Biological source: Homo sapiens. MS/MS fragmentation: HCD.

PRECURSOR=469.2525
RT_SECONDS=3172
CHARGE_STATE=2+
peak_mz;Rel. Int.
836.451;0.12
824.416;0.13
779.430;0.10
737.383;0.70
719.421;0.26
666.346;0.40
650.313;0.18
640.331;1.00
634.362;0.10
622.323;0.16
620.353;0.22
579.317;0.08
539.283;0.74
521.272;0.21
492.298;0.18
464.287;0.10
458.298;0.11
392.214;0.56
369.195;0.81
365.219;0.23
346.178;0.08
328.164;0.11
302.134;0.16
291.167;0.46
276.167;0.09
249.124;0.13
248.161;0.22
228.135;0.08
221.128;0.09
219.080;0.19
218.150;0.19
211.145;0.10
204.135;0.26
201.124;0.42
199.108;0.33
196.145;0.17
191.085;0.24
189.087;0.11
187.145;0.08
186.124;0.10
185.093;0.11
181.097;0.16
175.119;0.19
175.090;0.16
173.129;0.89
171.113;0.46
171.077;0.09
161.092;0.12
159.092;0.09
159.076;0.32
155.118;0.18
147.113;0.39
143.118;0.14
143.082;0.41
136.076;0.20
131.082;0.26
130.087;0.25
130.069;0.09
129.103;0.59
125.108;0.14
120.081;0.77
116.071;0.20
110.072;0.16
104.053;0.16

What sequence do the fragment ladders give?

The precursor appears at m/z 469.2525 with charge 2+; its neutral mass is 936.490 Da.

Starting from water plus a proton (19.018), the y series reads from the C-terminus:
y1 147.113: +128.095 = K
y2 204.135: +57.022 = G
y3 291.167: +87.032 = S
y4 392.214: +101.047 = T
y5 539.283: +147.069 = F
y6 640.331: +101.048 = T
y7 737.383: +97.052 = P
y8 824.416: +87.033 = S
Whole peptide (MH+) minus the last y ion: 113.08 = L/I

LSPTFTSGK, calculated mass 936.492 Da, is the peptide that was matched. Note that the steps do not separate L from I.

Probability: 99%
What each peak is:
120.081  F immonium
129.103  y1-H2O
130.087  y1-NH3
147.113  y1
161.092  TS-CO internal
171.077  TS-H2O internal
171.113  PT-CO internal
173.129  a2
181.097  PT-H2O internal
185.093  SP internal
186.124  y2-H2O
189.087  TS internal
199.108  PT internal
201.124  b2
204.135  y2
221.128  TF-CO internal
249.124  TF internal
291.167  y3
328.164  PTF-H2O internal
346.178  PTF internal
369.195  y7^2
392.214  y4
521.272  y5-H2O
539.283  y5
622.323  y6-H2O
640.331  y6
737.383  y7
824.416  y8